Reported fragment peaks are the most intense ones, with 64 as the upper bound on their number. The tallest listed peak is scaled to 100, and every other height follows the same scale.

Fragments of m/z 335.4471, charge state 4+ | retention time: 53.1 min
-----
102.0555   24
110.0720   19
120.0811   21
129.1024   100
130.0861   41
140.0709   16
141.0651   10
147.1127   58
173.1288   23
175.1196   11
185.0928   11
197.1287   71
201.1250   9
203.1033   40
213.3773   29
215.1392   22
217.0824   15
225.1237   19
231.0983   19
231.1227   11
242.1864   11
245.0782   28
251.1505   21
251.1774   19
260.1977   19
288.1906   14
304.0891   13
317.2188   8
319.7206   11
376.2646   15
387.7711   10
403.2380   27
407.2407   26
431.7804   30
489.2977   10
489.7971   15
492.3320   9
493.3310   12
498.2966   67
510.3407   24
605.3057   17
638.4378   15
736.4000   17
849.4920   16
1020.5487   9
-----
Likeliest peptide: TELDELKHLIK - confident
Molecular formula: C60H103N15O19; Theoretical neutral mass: 1337.7555 Da; Error: +2.9 ppm
Peak annotations: 147.1127 y1, 260.1977 y2, 510.3407 y4, 638.4378 y5, 319.7206 y5++, 376.2646 y6++, 251.1774 y6+++, 498.2966 y8++, 231.0983 b2, 129.1024 y1-H2O, 130.0861 y1-NH3, 242.1864 y2-H2O, 492.3320 y4-H2O, 431.7804 y7-H2O++, 489.2977 y8-H2O++, 203.1033 a2, 102.0555 imm(E), 110.0720 imm(H)

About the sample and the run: The analysed material came from Maribacter sp. MAR_2009_72. Sample conditions: strain: MAR_2009_72 (DSM 29384); material: cells; medium: HaHa_100V with 0.3 g/L casamino acids; treatment: galactose; dose: 2 g/L; time: harvest at OD600 0.25. Cleavage enzyme: trypsin. Instrument: Q Exactive HF (fragmentation by HCD).